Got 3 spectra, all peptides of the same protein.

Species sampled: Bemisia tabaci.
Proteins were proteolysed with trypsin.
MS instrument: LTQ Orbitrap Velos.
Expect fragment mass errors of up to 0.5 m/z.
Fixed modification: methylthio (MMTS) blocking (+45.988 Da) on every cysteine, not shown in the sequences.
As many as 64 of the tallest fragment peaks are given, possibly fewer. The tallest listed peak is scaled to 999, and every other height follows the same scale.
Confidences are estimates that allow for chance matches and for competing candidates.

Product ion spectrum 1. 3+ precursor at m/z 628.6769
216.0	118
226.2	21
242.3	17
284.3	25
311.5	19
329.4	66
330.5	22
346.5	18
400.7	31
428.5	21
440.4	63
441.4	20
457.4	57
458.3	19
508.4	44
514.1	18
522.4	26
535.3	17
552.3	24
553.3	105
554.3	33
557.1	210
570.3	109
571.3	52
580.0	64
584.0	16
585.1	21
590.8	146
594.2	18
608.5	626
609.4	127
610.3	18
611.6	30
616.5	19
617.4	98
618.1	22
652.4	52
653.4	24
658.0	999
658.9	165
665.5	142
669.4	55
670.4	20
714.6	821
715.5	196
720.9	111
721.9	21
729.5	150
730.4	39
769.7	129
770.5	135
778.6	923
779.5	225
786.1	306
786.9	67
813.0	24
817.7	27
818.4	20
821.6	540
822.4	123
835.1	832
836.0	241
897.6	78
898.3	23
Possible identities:
  TNIQIVGDDLTVTNPKR	almost certain
Annotated peaks:
216.0	118	b2
226.2	21	n/a
242.3	17	n/a
284.3	25	n/a
311.5	19	n/a
329.4	66	b3
330.5	22	n/a
346.5	18	n/a
400.7	31	n/a
428.5	21	n/a
440.4	63	n/a
441.4	20	n/a
457.4	57	b4
458.3	19	b4 13C
508.4	44	n/a
514.1	18	n/a
522.4	26	y9++
535.3	17	n/a
552.3	24	b5-H2O
553.3	105	b5-NH3
554.3	33	b5-NH3 13C
557.1	210	y15+++
570.3	109	b5
571.3	52	b5 13C
580.0	64	y10++
584.0	16	n/a
585.1	21	n/a
590.8	146	n/a
594.2	18	n/a
608.5	626	y11++
609.4	127	n/a
610.3	18	n/a
611.6	30	n/a
616.5	19	n/a
617.4	98	n/a
618.1	22	n/a
652.4	52	b6-NH3
653.4	24	b6-NH3 13C
658.0	999	y12++
658.9	165	n/a
665.5	142	n/a
669.4	55	b6
670.4	20	b6 13C
714.6	821	y13++ or y6
715.5	196	n/a
720.9	111	n/a
721.9	21	n/a
729.5	150	n/a
730.4	39	n/a
769.7	129	n/a
770.5	135	n/a
778.6	923	y14++
779.5	225	n/a
786.1	306	n/a
786.9	67	n/a
813.0	24	n/a
817.7	27	n/a
818.4	20	n/a
821.6	540	n/a
822.4	123	n/a
835.1	832	y15++
836.0	241	n/a
897.6	78	n/a
898.3	23	n/a

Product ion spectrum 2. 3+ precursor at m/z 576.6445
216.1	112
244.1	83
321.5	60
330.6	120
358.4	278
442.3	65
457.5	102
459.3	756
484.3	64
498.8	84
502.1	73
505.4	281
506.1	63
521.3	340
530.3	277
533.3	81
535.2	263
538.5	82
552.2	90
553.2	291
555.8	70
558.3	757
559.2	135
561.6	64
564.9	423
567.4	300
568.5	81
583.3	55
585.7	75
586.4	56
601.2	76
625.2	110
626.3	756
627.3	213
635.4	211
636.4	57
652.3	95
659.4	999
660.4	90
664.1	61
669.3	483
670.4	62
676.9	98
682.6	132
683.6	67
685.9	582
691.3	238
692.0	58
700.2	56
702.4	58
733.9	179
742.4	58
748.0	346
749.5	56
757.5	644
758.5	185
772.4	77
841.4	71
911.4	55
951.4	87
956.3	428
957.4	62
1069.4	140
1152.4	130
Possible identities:
  TNIQIVGDDLTVTNPK	almost certain
Annotated peaks:
216.1	112	b2
244.1	83	y2
321.5	60	n/a
330.6	120	n/a
358.4	278	n/a
442.3	65	y4-NH3
457.5	102	n/a
459.3	756	y4
484.3	64	n/a
498.8	84	n/a
502.1	73	n/a
505.4	281	n/a
506.1	63	n/a
521.3	340	n/a
530.3	277	y10++
533.3	81	n/a
535.2	263	b10++
538.5	82	n/a
552.2	90	b5-H2O
553.2	291	b5-NH3
555.8	70	n/a
558.3	757	y5
559.2	135	y5 13C
561.6	64	n/a
564.9	423	n/a
567.4	300	n/a
568.5	81	n/a
583.3	55	n/a
585.7	75	b11++
586.4	56	n/a
601.2	76	n/a
625.2	110	n/a
626.3	756	b12-H2O++
627.3	213	n/a
635.4	211	b12++
636.4	57	n/a
652.3	95	b6-NH3
659.4	999	y6
660.4	90	y6 13C
664.1	61	n/a
669.3	483	b6
670.4	62	b6 13C
676.9	98	b13-H2O++
682.6	132	n/a
683.6	67	n/a
685.9	582	b13++
691.3	238	y13-H2O++
692.0	58	n/a
700.2	56	y13++
702.4	58	n/a
733.9	179	b14-H2O++
742.4	58	n/a
748.0	346	y14-H2O++
749.5	56	n/a
757.5	644	n/a
758.5	185	n/a
772.4	77	y7
841.4	71	b8
911.4	55	n/a
951.4	87	n/a
956.3	428	b9
957.4	62	b9 13C
1069.4	140	b10
1152.4	130	n/a

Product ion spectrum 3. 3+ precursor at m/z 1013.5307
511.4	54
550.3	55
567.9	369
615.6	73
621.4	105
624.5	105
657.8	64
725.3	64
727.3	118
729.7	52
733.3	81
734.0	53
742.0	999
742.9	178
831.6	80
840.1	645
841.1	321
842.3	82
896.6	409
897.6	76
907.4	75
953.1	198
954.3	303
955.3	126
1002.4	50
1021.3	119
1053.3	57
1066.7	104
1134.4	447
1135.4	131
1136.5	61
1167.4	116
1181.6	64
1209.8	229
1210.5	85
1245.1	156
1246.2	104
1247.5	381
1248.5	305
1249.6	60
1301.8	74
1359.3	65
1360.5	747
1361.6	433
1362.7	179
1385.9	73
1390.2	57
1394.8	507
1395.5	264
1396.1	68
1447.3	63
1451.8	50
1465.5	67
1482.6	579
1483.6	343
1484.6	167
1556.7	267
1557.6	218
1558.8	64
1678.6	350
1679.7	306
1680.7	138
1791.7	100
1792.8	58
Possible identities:
  HIADLAGNDNIILPVPAFNVINGGSHAGNK	almost certain
Annotated peaks:
511.4	54	b10++
550.3	55	b5
567.9	369	b11++
615.6	73	n/a
621.4	105	n/a
624.5	105	n/a
657.8	64	y13++
725.3	64	n/a
727.3	118	y8
729.7	52	b14++
733.3	81	y15-NH3++ or y15-H2O++
734.0	53	n/a
742.0	999	y15++
742.9	178	n/a
831.6	80	n/a
840.1	645	y17++
841.1	321	n/a
842.3	82	n/a
896.6	409	y18++
897.6	76	n/a
907.4	75	b9
953.1	198	y19++
954.3	303	y10
955.3	126	y10 13C
1002.4	50	n/a
1021.3	119	b10
1053.3	57	y11
1066.7	104	y21++
1134.4	447	b11
1135.4	131	b11 13C
1136.5	61	n/a
1167.4	116	y12
1181.6	64	n/a
1209.8	229	y24++
1210.5	85	n/a
1245.1	156	y25++
1246.2	104	n/a
1247.5	381	b12
1248.5	305	b12 13C
1249.6	60	n/a
1301.8	74	y26++
1359.3	65	y27++
1360.5	747	b13
1361.6	433	b13 13C
1362.7	179	n/a
1385.9	73	n/a
1390.2	57	n/a
1394.8	507	y28++
1395.5	264	n/a
1396.1	68	n/a
1447.3	63	n/a
1451.8	50	n/a
1465.5	67	y15-NH3
1482.6	579	y15
1483.6	343	y15 13C
1484.6	167	n/a
1556.7	267	b15
1557.6	218	b15 13C
1558.8	64	n/a
1678.6	350	y17
1679.7	306	y17 13C
1680.7	138	n/a
1791.7	100	y18
1792.8	58	y18 13C

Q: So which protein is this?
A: Enolase (BEMITA_LOCUS13484, A0A7S5HG60).

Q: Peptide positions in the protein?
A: HIADLAGNDNIILPVPAFNVINGGSHAGNK (133-162), TNIQIVGDDLTVTNPK (312-327), TNIQIVGDDLTVTNPKR (312-328).

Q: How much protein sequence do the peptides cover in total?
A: Coverage = 47/433 residues = 11%.